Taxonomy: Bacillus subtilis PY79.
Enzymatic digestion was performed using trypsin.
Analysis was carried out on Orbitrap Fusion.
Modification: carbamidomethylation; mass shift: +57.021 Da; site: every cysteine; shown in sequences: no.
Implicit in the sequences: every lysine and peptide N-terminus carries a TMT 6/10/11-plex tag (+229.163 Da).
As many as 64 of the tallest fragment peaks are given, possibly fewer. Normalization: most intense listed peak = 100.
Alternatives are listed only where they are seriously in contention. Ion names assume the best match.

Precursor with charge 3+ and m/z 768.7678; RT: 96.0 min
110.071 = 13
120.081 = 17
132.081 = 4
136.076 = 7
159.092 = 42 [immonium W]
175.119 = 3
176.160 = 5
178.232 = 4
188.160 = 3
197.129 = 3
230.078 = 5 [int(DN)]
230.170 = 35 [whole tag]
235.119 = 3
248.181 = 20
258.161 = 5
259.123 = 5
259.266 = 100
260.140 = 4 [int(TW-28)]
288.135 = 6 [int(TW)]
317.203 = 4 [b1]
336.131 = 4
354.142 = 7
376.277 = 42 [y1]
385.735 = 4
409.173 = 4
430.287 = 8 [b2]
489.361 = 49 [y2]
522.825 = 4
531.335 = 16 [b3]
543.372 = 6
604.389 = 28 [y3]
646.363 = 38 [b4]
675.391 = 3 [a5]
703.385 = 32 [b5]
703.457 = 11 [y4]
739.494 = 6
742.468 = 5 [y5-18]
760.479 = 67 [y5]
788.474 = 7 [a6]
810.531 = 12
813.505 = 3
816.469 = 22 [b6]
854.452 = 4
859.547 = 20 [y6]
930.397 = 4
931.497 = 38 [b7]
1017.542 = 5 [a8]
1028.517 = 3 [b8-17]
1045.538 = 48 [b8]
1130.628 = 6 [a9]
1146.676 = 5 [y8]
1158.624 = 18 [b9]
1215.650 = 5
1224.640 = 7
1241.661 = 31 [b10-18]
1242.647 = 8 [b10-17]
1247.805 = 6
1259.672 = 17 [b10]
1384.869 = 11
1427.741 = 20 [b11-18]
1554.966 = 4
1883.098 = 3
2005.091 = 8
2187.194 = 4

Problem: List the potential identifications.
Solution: {"SLTN[Deamidated]GIDNITWVGVDLK": "99%"}

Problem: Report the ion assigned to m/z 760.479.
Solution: m/z 760.479 is due to y5, that is, the last 5 residues (GVDLK), charge 1+.

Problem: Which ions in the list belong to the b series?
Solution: b1, b2, b3, b4, b5, b6, b7, b8, b9 and b10.

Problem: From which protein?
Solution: Uncharacterized protein YqfD (yqfD, P54469), residues 151 to 167.

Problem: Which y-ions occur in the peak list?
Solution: y1, y2, y3, y4, y5, y6 and y8.